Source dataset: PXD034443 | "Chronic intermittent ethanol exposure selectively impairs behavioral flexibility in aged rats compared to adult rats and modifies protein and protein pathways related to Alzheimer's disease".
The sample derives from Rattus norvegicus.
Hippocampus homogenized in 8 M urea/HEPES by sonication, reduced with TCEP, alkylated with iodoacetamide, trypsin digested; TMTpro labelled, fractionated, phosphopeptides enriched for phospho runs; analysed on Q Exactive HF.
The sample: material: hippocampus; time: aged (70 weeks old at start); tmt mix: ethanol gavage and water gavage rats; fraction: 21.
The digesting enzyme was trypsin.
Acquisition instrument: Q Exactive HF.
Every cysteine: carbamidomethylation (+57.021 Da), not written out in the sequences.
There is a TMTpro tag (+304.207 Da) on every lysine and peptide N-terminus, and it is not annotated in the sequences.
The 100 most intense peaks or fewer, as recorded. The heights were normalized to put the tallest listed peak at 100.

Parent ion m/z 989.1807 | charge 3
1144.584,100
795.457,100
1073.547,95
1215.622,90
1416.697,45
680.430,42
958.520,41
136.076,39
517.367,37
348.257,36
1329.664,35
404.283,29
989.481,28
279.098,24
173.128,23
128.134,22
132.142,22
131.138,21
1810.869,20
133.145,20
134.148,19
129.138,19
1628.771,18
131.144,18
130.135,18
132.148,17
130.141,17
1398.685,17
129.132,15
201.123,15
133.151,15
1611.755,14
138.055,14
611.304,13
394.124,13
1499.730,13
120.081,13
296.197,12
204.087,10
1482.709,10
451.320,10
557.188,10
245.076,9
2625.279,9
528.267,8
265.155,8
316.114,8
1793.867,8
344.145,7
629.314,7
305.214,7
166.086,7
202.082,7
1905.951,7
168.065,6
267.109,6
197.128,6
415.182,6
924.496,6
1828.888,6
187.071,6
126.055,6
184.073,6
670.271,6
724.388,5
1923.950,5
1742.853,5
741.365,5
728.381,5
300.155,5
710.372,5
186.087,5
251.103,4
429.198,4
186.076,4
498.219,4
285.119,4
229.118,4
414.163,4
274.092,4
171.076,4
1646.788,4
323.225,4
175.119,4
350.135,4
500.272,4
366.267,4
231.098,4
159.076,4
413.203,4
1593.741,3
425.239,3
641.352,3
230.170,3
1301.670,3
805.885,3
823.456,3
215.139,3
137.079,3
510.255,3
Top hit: VLYDYDAANSTELSLLADEVITVF [confident, 99%]
Mods: only the fixed ones
Elemental formula: C129[13C]7H210N26[15N]2O45
Monoisotopic mass: 2964.5180 Da
Precursor mass error: +0.8 ppm
Cleavages seen: 13 of 23
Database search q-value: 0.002
Order not shown by the fragments: T11-E12, L13-T22
Matched peaks:
mz,ion
120.081,immonium F
128.134,reporter
129.132,reporter
129.138,reporter
130.135,reporter
130.141,reporter
131.138,reporter
131.144,reporter
132.142,reporter
132.148,reporter
133.145,reporter
133.151,reporter
134.148,reporter
136.076,immonium Y
137.079,immonium Y isotope
159.076,int DA-CO
166.086,y1
173.128,int LS-CO
184.073,int NS-H2O
186.087,int AN
187.071,int DA
197.128,int IT-H2O
201.123,int LS
202.082,int NS
215.139,int IT
229.118,int EV
231.098,int TE
245.076,int DE
251.103,int YD-CO
265.155,y2
279.098,int YD
300.155,int LAD
305.214,tag ion
316.114,int ADE
344.145,int DEV
350.135,int YDA
394.124,int DYD
404.283,b1
415.182,int ADEV
429.198,int LADE
517.367,b2
557.188,int YDYD
680.430,b3
795.457,b4
958.520,b5
1073.547,b6
1144.584,b7
1215.622,b8
1301.670,a9
1329.664,b9
1398.685,b10-H2O
1416.697,b10
1499.730,b11-H2O
1628.771,b12-H2O
1646.788,b12
1742.853,b13-NH3
1828.888,b14-H2O